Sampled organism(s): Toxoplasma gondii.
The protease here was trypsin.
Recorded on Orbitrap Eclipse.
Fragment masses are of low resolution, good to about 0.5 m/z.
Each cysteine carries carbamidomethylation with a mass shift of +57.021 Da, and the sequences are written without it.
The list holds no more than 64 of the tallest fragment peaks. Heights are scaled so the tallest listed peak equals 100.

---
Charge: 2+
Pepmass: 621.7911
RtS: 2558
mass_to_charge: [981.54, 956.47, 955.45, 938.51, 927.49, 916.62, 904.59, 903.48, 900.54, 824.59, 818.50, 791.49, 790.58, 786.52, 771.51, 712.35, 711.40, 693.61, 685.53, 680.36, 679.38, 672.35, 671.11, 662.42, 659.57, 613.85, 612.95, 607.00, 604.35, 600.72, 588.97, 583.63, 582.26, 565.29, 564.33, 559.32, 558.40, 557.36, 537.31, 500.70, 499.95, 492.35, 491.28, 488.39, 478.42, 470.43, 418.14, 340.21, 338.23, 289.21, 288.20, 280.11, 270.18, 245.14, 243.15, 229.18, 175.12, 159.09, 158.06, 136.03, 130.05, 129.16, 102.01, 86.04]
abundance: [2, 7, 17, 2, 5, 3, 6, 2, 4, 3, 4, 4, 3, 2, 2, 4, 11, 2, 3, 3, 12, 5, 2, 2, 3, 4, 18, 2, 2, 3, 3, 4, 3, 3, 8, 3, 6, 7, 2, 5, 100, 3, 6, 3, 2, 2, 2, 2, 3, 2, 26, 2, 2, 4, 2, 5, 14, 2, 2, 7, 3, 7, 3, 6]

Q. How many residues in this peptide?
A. It has 9 residues.

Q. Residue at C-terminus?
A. That is arginine (R).

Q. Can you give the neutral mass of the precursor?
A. Neutral mass = 2 × (m/z − 1.00728) = 1241.568 Da.

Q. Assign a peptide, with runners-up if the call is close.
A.
1) EDYRDFEIR - 99%

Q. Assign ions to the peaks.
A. 175.12 -> y(1) +R, 288.20 -> y(2) +I, 679.38 -> y(5) +DFE, 499.95 -> y(7)^2 +YR, 557.36 -> y(8)^2 +D, 245.14 -> b(2) +ED, 955.45 -> b(7), 818.50 -> y(6)-17, 981.54 -> y(7)-17, 102.01 -> a(1), 564.33 -> y(4) or b(4), 612.95 -> parent-18^2, 136.03 -> imm(Y), 680.36 -> y(5)+i, 956.47 -> b(7)+i

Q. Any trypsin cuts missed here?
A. 1, namely after R4.

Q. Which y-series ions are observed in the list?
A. y1, y2, y5, y7 and y8.

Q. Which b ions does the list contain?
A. b2 and b7.